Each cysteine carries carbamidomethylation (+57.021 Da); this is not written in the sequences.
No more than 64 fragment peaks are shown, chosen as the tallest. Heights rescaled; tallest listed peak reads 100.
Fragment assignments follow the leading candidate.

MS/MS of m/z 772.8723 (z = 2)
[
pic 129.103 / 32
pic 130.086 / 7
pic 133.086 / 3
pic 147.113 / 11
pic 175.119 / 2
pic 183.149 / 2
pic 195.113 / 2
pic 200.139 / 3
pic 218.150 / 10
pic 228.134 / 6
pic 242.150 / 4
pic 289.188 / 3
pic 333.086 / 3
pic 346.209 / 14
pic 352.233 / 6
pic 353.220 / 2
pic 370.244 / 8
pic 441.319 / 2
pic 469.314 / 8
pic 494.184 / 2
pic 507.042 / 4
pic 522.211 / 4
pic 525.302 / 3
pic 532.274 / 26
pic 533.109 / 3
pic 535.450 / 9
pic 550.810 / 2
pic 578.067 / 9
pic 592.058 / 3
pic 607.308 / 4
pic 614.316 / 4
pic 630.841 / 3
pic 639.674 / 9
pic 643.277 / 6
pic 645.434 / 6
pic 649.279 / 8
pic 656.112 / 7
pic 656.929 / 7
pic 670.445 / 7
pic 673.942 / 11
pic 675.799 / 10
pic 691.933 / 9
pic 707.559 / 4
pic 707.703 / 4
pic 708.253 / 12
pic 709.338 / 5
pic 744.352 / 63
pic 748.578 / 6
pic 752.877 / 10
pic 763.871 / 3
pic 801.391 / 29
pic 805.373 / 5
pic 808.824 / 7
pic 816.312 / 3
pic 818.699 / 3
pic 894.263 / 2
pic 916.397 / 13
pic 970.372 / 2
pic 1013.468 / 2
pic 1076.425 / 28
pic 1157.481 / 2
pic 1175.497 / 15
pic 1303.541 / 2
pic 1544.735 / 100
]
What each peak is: 1544.735 precursor, 744.352 y8, 129.103 y1-18, 801.391 b7, 1076.425 y11, 532.274 y6, 1175.497 y12, 346.209 y4, 916.397 y10, 147.113 y1, 218.150 y2, 370.244 b3, 469.314 b4, 130.086 y1-17, 643.277 y13-18^2, 228.134 int QV, 352.233 b3-18, 242.150 int LQ, 333.086 int CGD, 200.139 y2-18, 763.871 precursor-18^2, 289.188 y3, 1013.468 b9, 1157.481 y12-18, 1303.541 y13, 441.319 a4, 353.220 b3-17
Candidate: KLQVCGDPDGEGAAK
Conf.: 99%
Mods: only the fixed ones
Elemental formula: C63H105N19O24S
Explained intensity: 67%
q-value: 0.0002
Protein: Flagellar calcium-binding protein TB-44A (Q26678)
Residues: 200-214
Protein's organism: Trypanosoma brucei
Precursor neutral mass: 1543.730 Da
Residues whose order the peaks leave open: K1-L2, G6-D7, P8-D9, G10-E11

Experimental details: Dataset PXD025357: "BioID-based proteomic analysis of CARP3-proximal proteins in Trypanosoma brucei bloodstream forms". Biological source: Trypanosoma brucei. Recorded for this sample: material: cells; time: bloodstream form. The protease here was trypsin. The instrument used was Q Exactive. Processing: isotope clusters collapsed and converted to charge 1; other peaks left as measured.